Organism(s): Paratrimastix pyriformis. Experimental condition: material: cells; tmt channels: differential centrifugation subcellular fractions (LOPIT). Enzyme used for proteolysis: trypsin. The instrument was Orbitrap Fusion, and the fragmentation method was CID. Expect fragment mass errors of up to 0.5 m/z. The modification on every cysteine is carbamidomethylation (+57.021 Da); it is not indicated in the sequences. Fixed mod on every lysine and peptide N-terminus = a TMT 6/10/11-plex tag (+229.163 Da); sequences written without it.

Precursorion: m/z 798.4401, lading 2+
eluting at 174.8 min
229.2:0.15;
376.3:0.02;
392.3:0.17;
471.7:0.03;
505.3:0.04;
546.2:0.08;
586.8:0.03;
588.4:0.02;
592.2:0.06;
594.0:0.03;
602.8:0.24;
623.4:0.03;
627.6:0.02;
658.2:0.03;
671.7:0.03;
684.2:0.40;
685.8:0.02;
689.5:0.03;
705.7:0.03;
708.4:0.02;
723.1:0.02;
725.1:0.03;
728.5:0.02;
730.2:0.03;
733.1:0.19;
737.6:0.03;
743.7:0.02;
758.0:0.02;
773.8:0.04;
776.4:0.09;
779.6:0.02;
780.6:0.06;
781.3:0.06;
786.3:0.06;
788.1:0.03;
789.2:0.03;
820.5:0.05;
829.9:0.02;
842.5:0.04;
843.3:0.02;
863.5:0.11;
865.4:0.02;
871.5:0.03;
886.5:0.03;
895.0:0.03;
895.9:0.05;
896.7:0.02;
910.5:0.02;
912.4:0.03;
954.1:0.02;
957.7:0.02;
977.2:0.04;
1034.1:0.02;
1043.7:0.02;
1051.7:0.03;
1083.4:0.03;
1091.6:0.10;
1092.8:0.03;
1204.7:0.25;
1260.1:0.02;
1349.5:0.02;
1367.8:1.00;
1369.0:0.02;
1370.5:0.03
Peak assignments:
y2 +PL	229.2
y3 +Y	392.3
y7	820.5
b6	776.4
b7 +S	863.5
b10 +PML	1204.7
b11 +Y	1367.8
y10 or b9	1091.6
b11 M+1	1369.0
Candidates: {"FGAGTLSPMLYPL": "99%"}
PTMs: only the fixed ones | Chemical formula: C73[13C]4H119N14[15N]O19S | Calculated monoisotopic mass: 1594.8632 Da | Mass error: +1.5 ppm | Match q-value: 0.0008 | From protein: Substrate of the Dot/Icm secretion system (PAPYR_10111, A0ABQ8U6Q5) | Position in protein: 312-324 | Protein's organism: Paratrimastix pyriformis | Precursor neutral mass: 1594.866 Da | Cleavage: one end was not made by the enzyme | Order not shown by the fragments: F1-L6, P8-L10, P12-L13